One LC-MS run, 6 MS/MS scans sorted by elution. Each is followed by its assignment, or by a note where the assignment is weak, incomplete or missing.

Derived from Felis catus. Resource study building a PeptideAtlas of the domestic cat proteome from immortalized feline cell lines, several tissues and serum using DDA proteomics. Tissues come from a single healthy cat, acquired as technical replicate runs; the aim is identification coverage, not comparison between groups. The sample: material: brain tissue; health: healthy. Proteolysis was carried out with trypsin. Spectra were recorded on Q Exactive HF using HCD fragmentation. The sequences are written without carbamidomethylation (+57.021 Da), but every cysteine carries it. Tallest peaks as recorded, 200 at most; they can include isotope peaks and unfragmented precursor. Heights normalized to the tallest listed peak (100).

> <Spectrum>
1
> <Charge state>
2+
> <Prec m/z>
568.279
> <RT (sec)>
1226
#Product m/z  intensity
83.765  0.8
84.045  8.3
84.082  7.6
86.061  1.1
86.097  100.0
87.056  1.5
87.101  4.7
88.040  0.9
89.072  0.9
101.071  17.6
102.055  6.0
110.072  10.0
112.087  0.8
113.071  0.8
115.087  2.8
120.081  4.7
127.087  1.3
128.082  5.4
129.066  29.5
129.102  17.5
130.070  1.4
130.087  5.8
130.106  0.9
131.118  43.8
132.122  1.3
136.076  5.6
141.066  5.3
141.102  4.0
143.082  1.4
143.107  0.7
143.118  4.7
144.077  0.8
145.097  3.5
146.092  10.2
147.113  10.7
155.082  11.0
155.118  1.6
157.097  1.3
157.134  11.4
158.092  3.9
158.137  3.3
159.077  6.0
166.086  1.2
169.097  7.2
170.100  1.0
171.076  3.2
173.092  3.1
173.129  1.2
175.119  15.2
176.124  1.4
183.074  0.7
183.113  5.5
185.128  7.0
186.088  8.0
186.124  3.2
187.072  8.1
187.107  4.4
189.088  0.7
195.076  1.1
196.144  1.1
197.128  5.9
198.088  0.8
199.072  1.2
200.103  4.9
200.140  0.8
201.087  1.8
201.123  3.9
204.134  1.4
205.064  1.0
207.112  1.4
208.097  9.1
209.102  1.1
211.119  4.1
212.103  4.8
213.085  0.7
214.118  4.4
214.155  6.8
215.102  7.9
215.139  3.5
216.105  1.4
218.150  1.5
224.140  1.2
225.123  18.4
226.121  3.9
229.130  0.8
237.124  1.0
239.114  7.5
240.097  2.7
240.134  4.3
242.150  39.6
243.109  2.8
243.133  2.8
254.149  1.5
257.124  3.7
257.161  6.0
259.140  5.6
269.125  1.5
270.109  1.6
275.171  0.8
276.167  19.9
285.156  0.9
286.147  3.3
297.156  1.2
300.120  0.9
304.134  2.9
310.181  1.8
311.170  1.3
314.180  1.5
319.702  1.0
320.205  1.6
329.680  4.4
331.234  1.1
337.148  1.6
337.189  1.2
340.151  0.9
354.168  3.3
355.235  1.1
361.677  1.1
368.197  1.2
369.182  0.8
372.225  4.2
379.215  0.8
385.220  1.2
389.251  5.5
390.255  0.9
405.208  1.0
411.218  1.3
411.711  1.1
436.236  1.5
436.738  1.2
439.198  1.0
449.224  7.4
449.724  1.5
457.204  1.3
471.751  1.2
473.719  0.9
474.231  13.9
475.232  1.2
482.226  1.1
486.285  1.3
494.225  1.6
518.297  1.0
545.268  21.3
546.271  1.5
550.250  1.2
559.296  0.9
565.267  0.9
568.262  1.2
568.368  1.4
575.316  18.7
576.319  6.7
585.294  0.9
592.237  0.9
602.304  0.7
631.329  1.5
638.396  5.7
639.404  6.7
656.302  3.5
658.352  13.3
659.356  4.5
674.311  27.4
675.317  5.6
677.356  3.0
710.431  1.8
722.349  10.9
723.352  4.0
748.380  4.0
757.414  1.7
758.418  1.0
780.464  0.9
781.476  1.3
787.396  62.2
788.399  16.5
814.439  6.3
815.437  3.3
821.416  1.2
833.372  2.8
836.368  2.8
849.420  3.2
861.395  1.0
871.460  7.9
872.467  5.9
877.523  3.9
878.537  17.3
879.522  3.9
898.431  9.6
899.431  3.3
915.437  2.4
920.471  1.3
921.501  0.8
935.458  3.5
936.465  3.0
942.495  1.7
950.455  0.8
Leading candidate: GAAGGVM(ox)GELTR with an M+1 precursor
Reliability: very strong, 99%
Cleavages seen: 10 of 11
Species: Felis catus
Residues the ladder does not order: G1-A2
Matched peaks:
imm L/I: 86.097
b2: 129.066
y2: 276.167
y5: 575.316
a2: 101.071
y1: 175.119
y6-64: 658.352
y6: 722.349
imm E-18: 84.045
internal AGG: 186.088
y9-64: 871.460
b4-18: 239.114
y5 M+1: 576.319
y8-64: 814.439
imm E: 102.055
y9-64 M+1: 872.467
y2-17: 259.140
y3: 389.251
b3: 200.103
imm L/I M+1: 87.101
y6-64 M+1: 659.356
internal GGV: 214.118
y6-64^2+: 329.680
y3-17: 372.225
y6 M+1: 723.352
y1-17: 158.092
b4: 257.124
y9: 935.458
y8-64 M+1: 815.437
y9 M+1: 936.465
internal GVM(ox): 304.134
y10-64: 942.495
b2 M+1: 130.070
y1 M+1: 176.124
y7^2+: 411.218
y7: 821.416
y6^2+: 361.677
y4: 518.297
internal AGGV: 285.156
y3 M+1: 390.255
imm R-17: 112.087
y7-64^2+: 379.215
a4: 229.130

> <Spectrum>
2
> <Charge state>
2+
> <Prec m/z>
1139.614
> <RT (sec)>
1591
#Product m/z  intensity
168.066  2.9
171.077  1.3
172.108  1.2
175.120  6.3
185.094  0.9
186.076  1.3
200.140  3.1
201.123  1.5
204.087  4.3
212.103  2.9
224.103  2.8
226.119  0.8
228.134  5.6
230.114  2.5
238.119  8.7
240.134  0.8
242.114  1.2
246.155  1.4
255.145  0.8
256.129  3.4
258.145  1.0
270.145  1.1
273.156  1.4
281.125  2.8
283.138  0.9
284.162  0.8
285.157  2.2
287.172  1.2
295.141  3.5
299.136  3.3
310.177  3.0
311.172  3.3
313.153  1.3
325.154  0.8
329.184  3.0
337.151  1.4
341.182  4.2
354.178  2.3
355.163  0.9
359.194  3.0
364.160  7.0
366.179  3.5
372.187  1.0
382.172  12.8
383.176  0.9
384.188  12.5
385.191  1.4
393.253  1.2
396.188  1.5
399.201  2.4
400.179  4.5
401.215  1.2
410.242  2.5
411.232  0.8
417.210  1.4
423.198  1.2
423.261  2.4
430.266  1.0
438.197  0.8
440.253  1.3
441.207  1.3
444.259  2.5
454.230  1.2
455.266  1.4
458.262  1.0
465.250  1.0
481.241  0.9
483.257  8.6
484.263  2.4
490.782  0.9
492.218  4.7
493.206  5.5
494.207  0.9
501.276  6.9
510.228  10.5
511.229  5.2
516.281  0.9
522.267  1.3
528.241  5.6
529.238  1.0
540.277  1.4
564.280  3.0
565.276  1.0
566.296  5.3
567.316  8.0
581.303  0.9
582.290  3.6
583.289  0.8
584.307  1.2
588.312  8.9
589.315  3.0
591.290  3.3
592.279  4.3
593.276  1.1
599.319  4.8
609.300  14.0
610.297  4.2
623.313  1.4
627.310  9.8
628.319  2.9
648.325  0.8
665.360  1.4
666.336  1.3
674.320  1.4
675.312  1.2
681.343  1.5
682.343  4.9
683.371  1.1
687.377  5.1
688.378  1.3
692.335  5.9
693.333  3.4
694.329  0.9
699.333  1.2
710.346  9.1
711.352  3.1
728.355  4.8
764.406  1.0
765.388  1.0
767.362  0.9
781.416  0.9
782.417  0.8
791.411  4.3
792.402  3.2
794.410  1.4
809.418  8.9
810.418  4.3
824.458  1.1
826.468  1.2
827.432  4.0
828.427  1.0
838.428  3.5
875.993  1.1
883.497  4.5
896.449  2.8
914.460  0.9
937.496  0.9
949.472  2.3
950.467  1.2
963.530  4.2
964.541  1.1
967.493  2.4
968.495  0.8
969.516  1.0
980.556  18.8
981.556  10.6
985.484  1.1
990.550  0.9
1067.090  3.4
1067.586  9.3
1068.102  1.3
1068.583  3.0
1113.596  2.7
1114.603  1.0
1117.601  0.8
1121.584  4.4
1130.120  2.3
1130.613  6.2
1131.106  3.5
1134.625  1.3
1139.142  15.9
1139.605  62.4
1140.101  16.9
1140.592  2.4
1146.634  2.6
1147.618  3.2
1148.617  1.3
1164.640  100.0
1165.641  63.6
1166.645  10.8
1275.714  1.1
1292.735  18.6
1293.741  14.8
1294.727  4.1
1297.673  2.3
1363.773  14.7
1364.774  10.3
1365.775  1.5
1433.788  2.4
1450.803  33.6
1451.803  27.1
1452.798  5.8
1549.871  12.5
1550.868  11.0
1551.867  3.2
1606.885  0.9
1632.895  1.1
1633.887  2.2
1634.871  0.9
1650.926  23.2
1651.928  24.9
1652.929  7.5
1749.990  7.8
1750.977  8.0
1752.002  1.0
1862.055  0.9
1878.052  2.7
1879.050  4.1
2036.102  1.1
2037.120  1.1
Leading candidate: SGPGTQVTVSAKPSPPVVSGPTAR with an M+1 precursor
Reliability: very strong, 99%
Cleavages seen: 20 of 23
Species: Felis catus
Residues the ladder does not order: S1-G2, P16-V17, P21-T22
Matched peaks:
y12: 1164.640
y12 M+1: 1165.641
y15: 1450.803
y15 M+1: 1451.803
y17 M+1: 1651.928
y17: 1650.926
y10: 980.556
y13: 1292.735
y13 M+1: 1293.741
y14: 1363.773
b7-18: 609.300
b5-18: 382.172
internal PGTQ: 384.188
y16: 1549.871
y16 M+1: 1550.868
y12 M+2: 1166.645
y10 M+1: 981.556
b6-18: 510.228
y14 M+1: 1364.774
b7: 627.310
y11: 1067.586
b8-18: 710.346
y6: 588.312
b9-18: 809.418
internal PGT-18: 238.119
internal PGTQV: 483.257
y18: 1749.990
y17 M+2: 1652.929
y5: 501.276
y1: 175.120
prec-17^2+: 1130.613
y15 M+2: 1452.798
b6: 528.241
internal QV: 228.134
b6-18 M+1: 511.229
y7: 687.377
b8: 728.355
a7: 599.319
y9: 883.497
b5: 400.179
b9-18 M+1: 810.418
y10-17: 963.530
internal VSGP: 341.182
y19 M+1: 1879.050
b9: 827.432
prec-17^2+ M+1: 1131.106
y22^2+: 1067.090
internal PGT: 256.129
b4: 299.136
internal TQV-18: 311.172
y12-17: 1147.618
y16 M+2: 1551.867
b8-18 M+1: 711.352
internal AK: 200.140
y11 M+1: 1068.583
internal TVSA: 359.194
internal TQV: 329.184
y6 M+1: 589.315
internal GPG: 212.103
b7 M+1: 628.319
b3-18: 224.103
b4-18: 281.125
b10-18: 896.449
b12: 1113.596
y19: 1878.052
y12-18: 1146.634
internal KPSP: 410.242
internal TQ: 230.114
y4: 444.259
internal PGTQV M+1: 484.263
b11-18: 967.493
y15-17: 1433.788
prec-18^2+: 1130.120
b14: 1297.673
y17-17: 1633.887
internal VT: 201.123
y14 M+2: 1365.775
internal PGTQ M+1: 385.191
y2: 246.155
y7 M+1: 688.378
internal PVVSG: 440.253
internal GPGT: 313.153
y12-17 M+1: 1148.617
internal PGTQVT: 584.307
internal PPVV: 393.253
internal SAK: 287.172
b3: 242.114
y10-17 M+1: 964.541
y17-18: 1632.895
internal PTA: 270.145
y13-17: 1275.714
y21: 2036.102
y21 M+1: 2037.120
b12 M+1: 1114.603
a5: 372.187
internal VSA: 258.145
internal PS: 185.094
b5-18 M+1: 383.176
b10: 914.460
b11-18 M+1: 968.495
internal VSA-18: 240.134

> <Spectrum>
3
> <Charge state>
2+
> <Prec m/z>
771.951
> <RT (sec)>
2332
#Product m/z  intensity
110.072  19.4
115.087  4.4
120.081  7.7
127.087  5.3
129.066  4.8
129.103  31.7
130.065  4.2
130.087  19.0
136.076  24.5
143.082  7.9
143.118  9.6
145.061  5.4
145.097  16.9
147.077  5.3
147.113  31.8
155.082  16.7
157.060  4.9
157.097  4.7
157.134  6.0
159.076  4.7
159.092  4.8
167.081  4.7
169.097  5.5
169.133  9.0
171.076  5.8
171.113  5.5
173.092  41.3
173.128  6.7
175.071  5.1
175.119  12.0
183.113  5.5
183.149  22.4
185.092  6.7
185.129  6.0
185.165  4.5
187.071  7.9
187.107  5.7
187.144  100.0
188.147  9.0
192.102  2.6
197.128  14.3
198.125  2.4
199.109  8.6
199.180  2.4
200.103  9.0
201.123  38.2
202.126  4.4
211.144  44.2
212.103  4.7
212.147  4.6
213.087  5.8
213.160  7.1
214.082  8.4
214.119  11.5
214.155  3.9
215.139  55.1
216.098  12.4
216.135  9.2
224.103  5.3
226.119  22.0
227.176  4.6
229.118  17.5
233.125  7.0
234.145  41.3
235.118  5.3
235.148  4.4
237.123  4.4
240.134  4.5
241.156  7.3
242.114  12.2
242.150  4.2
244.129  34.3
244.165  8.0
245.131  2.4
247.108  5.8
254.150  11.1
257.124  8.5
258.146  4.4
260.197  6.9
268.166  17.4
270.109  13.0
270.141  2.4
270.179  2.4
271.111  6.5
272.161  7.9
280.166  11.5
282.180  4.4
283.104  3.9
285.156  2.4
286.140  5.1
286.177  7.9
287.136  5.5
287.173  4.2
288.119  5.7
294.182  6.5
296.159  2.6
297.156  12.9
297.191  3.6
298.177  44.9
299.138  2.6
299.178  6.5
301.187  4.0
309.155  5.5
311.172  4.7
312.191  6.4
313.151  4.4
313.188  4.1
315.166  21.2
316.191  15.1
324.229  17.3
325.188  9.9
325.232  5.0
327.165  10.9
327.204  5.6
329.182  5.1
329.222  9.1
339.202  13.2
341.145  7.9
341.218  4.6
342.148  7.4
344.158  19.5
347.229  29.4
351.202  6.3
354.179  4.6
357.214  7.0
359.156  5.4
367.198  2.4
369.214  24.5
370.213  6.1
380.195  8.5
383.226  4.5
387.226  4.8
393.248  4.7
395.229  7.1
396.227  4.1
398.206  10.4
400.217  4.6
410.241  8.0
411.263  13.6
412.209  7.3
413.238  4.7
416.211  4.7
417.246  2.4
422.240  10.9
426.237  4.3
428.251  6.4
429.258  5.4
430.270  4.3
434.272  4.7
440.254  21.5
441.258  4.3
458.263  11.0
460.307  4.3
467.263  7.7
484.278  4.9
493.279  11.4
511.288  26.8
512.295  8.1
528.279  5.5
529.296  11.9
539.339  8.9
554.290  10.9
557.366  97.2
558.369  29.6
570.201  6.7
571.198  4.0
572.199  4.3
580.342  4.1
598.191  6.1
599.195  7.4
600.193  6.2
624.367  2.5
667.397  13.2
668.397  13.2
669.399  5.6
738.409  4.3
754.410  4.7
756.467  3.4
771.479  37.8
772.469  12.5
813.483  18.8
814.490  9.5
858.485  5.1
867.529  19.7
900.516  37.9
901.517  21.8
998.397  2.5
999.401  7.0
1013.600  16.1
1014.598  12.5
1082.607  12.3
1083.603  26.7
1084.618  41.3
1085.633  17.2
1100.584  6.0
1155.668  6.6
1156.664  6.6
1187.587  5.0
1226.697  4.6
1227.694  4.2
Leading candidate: TLTAAAISGAQPLLSK with an M+1 precursor
Reliability: very strong, 99%
Cleavages seen: 11 of 15
Species: Felis catus
Residues the ladder does not order: T1-L2, T3-A4, A10-Q11, P12-L13
Matched peaks:
a2: 187.144
y5: 557.366
b2: 215.139
b3-18: 298.177
internal PL: 211.144
internal TA: 173.092
y2: 234.145
internal IS: 201.123
y9: 900.516
internal TAA: 244.129
y1: 147.113
y1-18: 129.103
y5 M+1: 558.369
y3: 347.229
b6-18: 511.288
b4-18: 369.214
internal PL-28: 183.149
internal QP: 226.119
y9 M+1: 901.517
b5-18: 440.254
internal TAAA: 315.166
internal SGAQ: 344.158
y1-17: 130.087
y8: 813.483
internal LTA-18: 268.166
internal PLL: 324.229
internal TA-28: 145.097
internal TA-18: 155.082
y10: 1013.600
b2-18: 197.128
internal PLLS: 411.263
y6-17: 668.397
internal QPL: 339.202
internal AQP: 297.156
y10 M+1: 1014.598
internal SGA: 216.098
b6: 529.296
internal AAA: 214.119
internal AIS-18: 254.150
b5: 458.263
y8 M+1: 814.490
y2-18: 216.135
y3-18: 329.222
internal AQ: 200.103
a2 M+1: 188.147
internal GAQ: 257.124
b6-18 M+1: 512.295
internal AQPL: 410.241
internal AA: 143.082
internal LTA: 286.177
internal AIS: 272.161
internal LTAA: 357.214
internal IS-28: 173.128
y12: 1155.668
y12 M+1: 1156.664
b3-18 M+1: 299.178
internal AI-28: 157.134
internal AI: 185.129
y6-17 M+1: 669.399
internal AAAI: 327.204
internal IS-18: 183.113
internal SG: 145.061
internal AISG: 329.182
internal PLL M+1: 325.232
internal GA: 129.066
b4: 387.226
internal GAQP: 354.179
internal PL M+1: 212.147
internal LL: 227.176
internal ISG-18: 240.134
internal ISG: 258.146
y2 M+1: 235.148
internal IS M+1: 202.126
internal AA-28: 115.087
b5-18 M+1: 441.258
y7: 756.467
b7-18: 624.367
internal TAA M+1: 245.131
internal QP-28: 198.125
internal LL-28: 199.180

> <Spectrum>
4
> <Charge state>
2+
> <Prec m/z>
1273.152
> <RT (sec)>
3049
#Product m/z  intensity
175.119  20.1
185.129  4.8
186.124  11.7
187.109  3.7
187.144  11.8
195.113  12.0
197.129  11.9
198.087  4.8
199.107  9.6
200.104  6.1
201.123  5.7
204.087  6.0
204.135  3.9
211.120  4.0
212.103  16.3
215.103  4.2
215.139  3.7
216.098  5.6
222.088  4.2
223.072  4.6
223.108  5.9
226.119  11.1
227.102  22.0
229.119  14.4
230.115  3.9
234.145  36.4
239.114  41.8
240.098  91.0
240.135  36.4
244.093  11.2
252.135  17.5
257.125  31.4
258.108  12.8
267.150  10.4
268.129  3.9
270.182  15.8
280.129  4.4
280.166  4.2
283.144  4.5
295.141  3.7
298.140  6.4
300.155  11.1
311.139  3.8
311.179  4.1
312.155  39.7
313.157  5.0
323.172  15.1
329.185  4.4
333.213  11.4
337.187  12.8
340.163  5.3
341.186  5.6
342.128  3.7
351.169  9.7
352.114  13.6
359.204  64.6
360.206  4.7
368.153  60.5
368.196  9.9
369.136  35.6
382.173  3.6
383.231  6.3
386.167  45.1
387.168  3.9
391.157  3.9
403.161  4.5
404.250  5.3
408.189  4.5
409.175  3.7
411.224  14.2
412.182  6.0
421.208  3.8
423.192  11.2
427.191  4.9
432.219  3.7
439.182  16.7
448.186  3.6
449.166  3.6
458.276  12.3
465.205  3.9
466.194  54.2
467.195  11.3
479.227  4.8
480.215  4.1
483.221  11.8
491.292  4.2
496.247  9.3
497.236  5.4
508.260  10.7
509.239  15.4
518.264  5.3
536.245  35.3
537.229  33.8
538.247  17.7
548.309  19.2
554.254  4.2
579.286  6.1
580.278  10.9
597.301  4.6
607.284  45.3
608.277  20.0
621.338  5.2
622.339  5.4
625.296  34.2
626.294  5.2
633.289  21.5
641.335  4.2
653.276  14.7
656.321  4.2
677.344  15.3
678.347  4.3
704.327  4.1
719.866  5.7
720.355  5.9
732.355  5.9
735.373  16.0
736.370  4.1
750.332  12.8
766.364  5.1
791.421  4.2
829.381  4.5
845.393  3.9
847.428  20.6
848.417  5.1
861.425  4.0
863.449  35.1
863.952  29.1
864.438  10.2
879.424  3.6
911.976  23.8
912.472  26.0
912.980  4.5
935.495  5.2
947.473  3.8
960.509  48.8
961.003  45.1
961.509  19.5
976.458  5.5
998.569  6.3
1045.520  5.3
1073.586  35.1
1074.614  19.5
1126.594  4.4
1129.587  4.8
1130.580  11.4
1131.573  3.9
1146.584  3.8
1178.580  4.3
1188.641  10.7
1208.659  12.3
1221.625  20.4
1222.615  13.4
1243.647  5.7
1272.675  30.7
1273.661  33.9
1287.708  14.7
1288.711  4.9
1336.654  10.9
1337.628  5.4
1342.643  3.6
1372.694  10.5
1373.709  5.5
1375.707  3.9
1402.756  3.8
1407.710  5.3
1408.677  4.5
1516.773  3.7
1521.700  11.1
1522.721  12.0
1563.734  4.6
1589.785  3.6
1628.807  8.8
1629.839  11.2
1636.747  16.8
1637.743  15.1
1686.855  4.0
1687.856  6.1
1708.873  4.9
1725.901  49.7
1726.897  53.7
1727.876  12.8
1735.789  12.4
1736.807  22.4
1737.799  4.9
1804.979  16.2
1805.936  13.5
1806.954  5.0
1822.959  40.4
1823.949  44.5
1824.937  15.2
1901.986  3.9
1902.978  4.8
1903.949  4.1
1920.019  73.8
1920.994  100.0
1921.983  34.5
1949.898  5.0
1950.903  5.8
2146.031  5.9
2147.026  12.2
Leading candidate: QQEPAAPPPPEDVDLLGLEGSAVSK with an M+1 precursor
Reliability: very strong, 99%
Cleavages seen: 17 of 24
Species: Felis catus
Residues the ladder does not order: P10-E11, D14-L18, S24-K25
Matched peaks:
b2-17: 240.098
y19: 1920.019
b3-18: 368.153
b4-17: 466.194
y17 M+1: 1726.897
y17: 1725.901
y19^2+: 960.509
b6-18: 607.284
b3: 386.167
y19^2+ M+1: 961.003
y18 M+1: 1823.949
b2-18: 239.114
y18: 1822.959
y2: 234.145
internal PAA: 240.135
b3-17: 369.136
b5-18: 536.245
y17^2+: 863.449
b6: 625.296
b5-17: 537.229
b2: 257.125
y17^2+ M+1: 863.952
y18^2+ M+1: 912.472
y18^2+: 911.976
internal EP: 227.102
internal PPPPED: 633.289
b6-17: 608.277
y19^2+ M+2: 961.509
y6: 548.309
internal PPED: 439.182
y7: 677.344
internal PPEDVD: 653.276
y13: 1287.708
internal DL: 229.119
y18-17: 1805.936
internal QE: 258.108
internal PAAP: 337.187
internal PP: 195.113
b4: 483.221
y3: 333.213
b4-17 M+1: 467.195
internal GLE: 300.155
y12: 1188.641
internal EP-28: 199.107
y16: 1628.807
internal EPA: 298.140
internal DL-28: 201.123
internal GSA: 216.098
y4: 404.250
internal PPPPE: 518.264
b6 M+1: 626.294
y18-17 M+1: 1806.954
y17-17: 1708.873
y13 M+1: 1288.711
internal GSA-18: 198.087
y19-18 M+1: 1902.978
a6: 597.301
y18^2+ M+2: 912.980
internal EPA-18: 280.129
y7 M+1: 678.347
b5: 554.254
y5: 491.292
internal DV: 215.103
b7-18: 704.327
b3 M+1: 387.168
internal QE-28: 230.115
y19-18: 1901.986
b4-18: 465.205
internal PPPE: 421.208
y14: 1402.756
internal VS: 187.109
internal PED: 342.128

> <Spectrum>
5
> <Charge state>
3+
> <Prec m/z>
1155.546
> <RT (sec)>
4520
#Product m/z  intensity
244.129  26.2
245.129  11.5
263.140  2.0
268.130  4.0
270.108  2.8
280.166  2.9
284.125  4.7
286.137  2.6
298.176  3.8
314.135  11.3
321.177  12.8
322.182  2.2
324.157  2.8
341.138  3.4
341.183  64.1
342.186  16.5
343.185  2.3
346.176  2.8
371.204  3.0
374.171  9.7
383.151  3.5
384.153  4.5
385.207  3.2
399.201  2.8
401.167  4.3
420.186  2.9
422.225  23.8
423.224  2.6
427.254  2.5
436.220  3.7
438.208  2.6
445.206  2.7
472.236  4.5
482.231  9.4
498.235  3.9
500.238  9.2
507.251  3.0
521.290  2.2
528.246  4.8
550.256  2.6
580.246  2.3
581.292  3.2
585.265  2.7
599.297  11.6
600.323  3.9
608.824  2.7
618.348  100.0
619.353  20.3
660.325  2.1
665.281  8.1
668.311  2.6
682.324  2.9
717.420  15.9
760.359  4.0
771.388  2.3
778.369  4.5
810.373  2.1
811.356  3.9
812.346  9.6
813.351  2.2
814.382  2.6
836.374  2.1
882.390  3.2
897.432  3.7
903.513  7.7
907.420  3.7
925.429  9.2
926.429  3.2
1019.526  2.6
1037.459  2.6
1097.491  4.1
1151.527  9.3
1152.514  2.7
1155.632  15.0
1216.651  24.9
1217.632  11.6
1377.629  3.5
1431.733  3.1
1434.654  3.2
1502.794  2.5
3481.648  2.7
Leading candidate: FPTSTYDLPEPEGPGPFEASQPTDSVVPVTSSK with an M+1 precursor
Reliability: very strong, 99%
Cleavages seen: 15 of 32
Species: Felis catus
Residues the ladder does not order: F1-P2, S4-D7, P9-E10, P11-E12, P14-A19, S20-Q21, P22-D24, S25-V26, S31-K33
Matched peaks:
y6: 618.348
y12: 1216.651
y4: 422.225
y6 M+1: 619.353
y7: 717.420
y3: 321.177
b2: 245.129
internal PTD: 314.135
internal PFE: 374.171
b7: 812.346
b10: 1151.527
b8: 925.429
internal PTDSV: 500.238
internal PTSTYD: 665.281
y9: 903.513
internal PGPFE: 528.246
internal PEG: 284.125
internal PTDS: 401.167
internal PVT: 298.176
a8: 897.432
b8-18: 907.420
b12: 1377.629
b8 M+1: 926.429
internal PVTS: 385.207
b13: 1434.654
y14: 1431.733
internal PVT-18: 280.166
b3: 346.176
internal PGPF: 399.201
internal PEP: 324.157
internal PFEA: 445.206
y12^2+: 608.824
y4 M+1: 423.224
y5: 521.290
b7 M+1: 813.351
y3 M+1: 322.182

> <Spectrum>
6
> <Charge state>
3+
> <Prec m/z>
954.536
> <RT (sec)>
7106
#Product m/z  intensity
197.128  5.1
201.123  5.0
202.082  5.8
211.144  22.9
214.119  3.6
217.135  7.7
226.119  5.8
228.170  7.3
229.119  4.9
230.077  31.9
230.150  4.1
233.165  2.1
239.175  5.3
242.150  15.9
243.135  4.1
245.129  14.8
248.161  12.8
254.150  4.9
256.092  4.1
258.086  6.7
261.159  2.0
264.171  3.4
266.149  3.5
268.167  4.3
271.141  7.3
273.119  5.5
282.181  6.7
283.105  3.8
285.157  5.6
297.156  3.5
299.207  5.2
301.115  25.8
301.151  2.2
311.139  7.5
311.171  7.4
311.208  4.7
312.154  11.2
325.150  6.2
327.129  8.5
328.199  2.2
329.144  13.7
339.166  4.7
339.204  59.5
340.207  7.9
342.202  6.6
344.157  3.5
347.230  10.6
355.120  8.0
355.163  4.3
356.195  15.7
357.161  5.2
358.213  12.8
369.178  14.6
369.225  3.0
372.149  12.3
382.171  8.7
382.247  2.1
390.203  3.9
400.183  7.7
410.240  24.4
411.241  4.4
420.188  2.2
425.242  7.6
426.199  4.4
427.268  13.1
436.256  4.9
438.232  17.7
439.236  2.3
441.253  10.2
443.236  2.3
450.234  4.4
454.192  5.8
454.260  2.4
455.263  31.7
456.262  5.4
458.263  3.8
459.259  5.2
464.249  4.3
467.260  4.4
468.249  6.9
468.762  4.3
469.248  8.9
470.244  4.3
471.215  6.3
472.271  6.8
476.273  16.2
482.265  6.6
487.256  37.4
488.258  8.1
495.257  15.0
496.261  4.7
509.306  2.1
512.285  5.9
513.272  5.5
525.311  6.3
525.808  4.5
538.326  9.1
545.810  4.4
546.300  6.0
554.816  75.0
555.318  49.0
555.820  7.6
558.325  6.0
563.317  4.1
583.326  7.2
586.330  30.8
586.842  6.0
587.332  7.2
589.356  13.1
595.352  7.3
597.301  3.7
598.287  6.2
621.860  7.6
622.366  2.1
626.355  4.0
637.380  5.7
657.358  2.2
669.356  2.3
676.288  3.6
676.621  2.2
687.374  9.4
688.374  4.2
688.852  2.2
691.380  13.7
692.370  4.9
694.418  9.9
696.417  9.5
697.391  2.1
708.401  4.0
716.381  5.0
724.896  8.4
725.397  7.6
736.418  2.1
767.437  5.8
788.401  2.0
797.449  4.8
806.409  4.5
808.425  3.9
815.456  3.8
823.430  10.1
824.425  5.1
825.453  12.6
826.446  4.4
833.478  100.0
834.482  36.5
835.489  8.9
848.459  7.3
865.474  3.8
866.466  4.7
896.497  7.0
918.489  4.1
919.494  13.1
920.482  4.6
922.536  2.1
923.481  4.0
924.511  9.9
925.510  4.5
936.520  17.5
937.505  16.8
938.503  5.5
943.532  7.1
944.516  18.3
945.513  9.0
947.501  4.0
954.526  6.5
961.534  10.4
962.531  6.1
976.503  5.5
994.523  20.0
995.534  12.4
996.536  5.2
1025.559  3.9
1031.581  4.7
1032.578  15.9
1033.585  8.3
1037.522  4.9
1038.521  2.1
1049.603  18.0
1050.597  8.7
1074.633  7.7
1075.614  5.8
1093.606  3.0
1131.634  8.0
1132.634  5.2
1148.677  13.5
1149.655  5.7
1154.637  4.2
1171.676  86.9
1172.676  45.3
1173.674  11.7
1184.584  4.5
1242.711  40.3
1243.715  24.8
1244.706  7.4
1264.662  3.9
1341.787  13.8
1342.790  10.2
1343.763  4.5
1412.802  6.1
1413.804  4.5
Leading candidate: ALGNVGPVDLLVNN(deam)AAVAPLQPFLEVTK with an M+1 precursor
Reliability: weak, 40%
Competing matches: ALGNVGPVDLLVN(deam)NAAVAPLQPFLEVTK with an M+1 precursor, very weak, 35%; ALGNVGPVDLLVNNAAVAPLQPFLEVTK with an M+2 precursor, very weak, 10%
The extra dalton could be deamidation or an isotope peak.
Matched peaks (top candidate):
y7: 833.478
y10: 1171.676
internal PLQ: 339.204
y10 M+1: 1172.676
y11: 1242.711
internal PFLE: 487.256
y7 M+1: 834.482
internal NN(deam): 230.077
b5: 455.263
internal NN(deam)A: 301.115
y11 M+1: 1243.715
internal APLQ: 410.240
internal PL: 211.144
y8-17: 944.516
b11: 1049.603
b5-17: 438.232
b10: 936.520
y4: 476.273
b11-17: 1032.578
b3: 242.150
b4: 356.195
b6-17: 495.257
internal PF: 245.129
internal GPVD: 369.178
y12: 1341.787
b8-17: 691.380
internal VNN(deam): 329.144
b12: 1148.677
y5: 589.356
b10-17: 919.494
a5: 427.268
internal PFL: 358.213
y2: 248.161
y10 M+2: 1173.674
internal PVD: 312.154
y3: 347.230
y8: 961.534
y12 M+1: 1342.790
b9: 823.430
internal PFLEVT: 687.374
internal PVDLL: 538.326
y8-17 M+1: 945.513
y7 M+2: 835.489
b11 M+1: 1050.597
b11-17 M+1: 1033.585
internal PFLE M+1: 488.258
b12-17: 1131.634
internal PLQ M+1: 340.207
internal VNN(deam)A: 400.183
y9: 1074.633
internal PF-28: 217.135
y11^2+: 621.860
internal PVDL: 425.242
internal GNV: 271.141
y16-17^2+: 848.459
internal PLQPF: 583.326
y8-18: 943.532
y8-18^2+: 472.271
internal APL: 282.181
internal DLL: 342.202
y8 M+1: 962.531
y13: 1412.802
b6: 512.285
internal NN(deam)-28: 202.082
internal QP: 226.119
internal LGN: 285.157
b5 M+1: 456.262
b12-17 M+1: 1132.634
internal PV: 197.128
internal VT: 201.123
internal DL: 229.119
internal VGP: 254.150
internal PLQP: 436.256
b6-17 M+1: 496.261
b11-18: 1031.581
b4-17: 339.166
y13 M+1: 1413.804
b9-17: 806.409
internal APLQ M+1: 411.241
internal VAP: 268.167
y10-17: 1154.637
internal PFLEVT M+1: 688.374
y2-18: 230.150
internal LE: 243.135
b8: 708.401
internal FLE: 390.203
y4-18: 458.263
internal NV: 214.119
b5-17 M+1: 439.236
a4: 328.199
y6: 736.418
y11^2+ M+1: 622.366
internal FL-28: 233.165
internal FL: 261.159